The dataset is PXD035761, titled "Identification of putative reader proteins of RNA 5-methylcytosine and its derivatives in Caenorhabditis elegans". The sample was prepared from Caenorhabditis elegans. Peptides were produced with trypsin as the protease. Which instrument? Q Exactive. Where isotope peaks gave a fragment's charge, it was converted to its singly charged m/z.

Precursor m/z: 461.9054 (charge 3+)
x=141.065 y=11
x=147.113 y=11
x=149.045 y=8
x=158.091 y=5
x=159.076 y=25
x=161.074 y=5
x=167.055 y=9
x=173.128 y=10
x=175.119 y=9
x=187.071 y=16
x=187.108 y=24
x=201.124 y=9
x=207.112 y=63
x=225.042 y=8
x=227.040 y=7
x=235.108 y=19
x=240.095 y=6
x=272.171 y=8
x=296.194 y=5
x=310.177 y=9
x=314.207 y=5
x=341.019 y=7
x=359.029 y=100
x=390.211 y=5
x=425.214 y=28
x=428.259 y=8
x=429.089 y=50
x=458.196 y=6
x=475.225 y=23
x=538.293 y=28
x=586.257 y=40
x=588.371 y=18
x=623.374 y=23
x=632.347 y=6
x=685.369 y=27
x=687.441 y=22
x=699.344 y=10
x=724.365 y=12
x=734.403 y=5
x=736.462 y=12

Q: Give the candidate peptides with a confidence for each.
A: REDGQIFIYSR (very high, 99%)

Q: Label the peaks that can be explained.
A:
- y1-NH3, 158.091
- y1, 175.119
- y3, 425.214
- b4, 458.196
- y4, 538.293
- b5, 586.257
- y5, 685.369
- b6, 699.344

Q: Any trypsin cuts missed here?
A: 1, namely after R1.

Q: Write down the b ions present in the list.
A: b4, b5 and b6.

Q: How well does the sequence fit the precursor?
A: We calculate m/z 461.9054, so the error is +0.1 ppm.